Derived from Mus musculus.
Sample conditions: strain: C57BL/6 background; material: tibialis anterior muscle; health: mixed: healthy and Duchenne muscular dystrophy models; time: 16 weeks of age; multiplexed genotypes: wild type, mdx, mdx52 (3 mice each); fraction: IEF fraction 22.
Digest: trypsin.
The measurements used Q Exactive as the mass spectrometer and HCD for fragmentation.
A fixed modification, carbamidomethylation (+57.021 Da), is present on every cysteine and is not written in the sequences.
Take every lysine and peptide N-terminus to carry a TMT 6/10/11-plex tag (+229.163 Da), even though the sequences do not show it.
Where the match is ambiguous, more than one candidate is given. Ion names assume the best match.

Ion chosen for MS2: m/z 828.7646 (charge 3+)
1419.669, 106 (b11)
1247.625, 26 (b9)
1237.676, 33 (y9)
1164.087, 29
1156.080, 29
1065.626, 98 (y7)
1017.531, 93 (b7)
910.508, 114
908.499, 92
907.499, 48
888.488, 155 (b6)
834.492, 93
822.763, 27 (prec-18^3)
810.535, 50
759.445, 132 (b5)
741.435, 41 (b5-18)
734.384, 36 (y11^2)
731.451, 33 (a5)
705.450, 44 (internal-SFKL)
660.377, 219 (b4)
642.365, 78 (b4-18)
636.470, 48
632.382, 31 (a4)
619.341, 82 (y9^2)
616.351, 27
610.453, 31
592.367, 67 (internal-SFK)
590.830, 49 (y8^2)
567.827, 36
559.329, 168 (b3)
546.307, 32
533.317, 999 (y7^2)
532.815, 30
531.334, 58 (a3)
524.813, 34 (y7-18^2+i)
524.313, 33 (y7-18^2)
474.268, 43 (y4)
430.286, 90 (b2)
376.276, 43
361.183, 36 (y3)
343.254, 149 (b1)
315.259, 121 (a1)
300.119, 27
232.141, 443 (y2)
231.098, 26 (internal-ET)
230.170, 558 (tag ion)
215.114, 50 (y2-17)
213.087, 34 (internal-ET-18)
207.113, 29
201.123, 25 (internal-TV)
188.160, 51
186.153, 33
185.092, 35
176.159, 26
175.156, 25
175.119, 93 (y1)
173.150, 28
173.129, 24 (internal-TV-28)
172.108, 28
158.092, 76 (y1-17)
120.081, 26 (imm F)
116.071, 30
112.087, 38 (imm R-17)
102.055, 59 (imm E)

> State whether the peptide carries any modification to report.
Yes, this peptide has deamidation on N11.

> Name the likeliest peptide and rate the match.
LSETVEETEGN(deam)SFKLEGR, probability 99%

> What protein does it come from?
Titin (Ttn, A2ASS6), residues 9143 to 9160.

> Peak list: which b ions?
b1, b2, b3, b4, b5, b6, b7, b9 and b11.